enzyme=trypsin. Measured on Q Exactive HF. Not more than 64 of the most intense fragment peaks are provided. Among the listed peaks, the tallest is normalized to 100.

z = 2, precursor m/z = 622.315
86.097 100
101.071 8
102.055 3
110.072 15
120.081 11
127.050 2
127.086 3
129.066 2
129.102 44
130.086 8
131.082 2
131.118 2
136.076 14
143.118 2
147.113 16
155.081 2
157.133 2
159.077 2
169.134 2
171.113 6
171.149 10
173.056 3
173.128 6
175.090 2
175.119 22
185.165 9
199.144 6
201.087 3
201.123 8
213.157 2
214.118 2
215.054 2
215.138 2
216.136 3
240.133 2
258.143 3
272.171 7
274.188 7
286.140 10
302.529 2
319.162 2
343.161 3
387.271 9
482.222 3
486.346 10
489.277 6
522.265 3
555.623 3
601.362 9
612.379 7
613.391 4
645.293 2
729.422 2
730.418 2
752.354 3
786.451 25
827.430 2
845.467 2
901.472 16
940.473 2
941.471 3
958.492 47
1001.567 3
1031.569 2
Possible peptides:
- GDIGDGQDVLVR 99%
PTMs: none; Formula: C51H86N16O20; Theoretical neutral mass: 1242.6204 Da; Matched intensity: 56%; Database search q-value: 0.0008; Precursor neutral mass: 1242.615 Da
Annotation: 86.10 [imm(L/I)]; 958.49 [y9]; 786.45 [y7]; 175.12 [y1]; 901.47 [y8]; 486.35 [y4]; 286.14 [b3]; 601.36 [y5]; 387.27 [y3]; 185.17 [internal VL-CO]; 101.07 [imm(Q)]; 274.19 [y2]; 171.11 [internal IG]; 941.47 [y9-NH3]; 173.06 [b2]; 343.16 [b4]; 258.14 [a3]; 940.47 [y9-H2O]; 213.16 [internal VL]; 143.12 [internal IG-CO]; 729.42 [y6]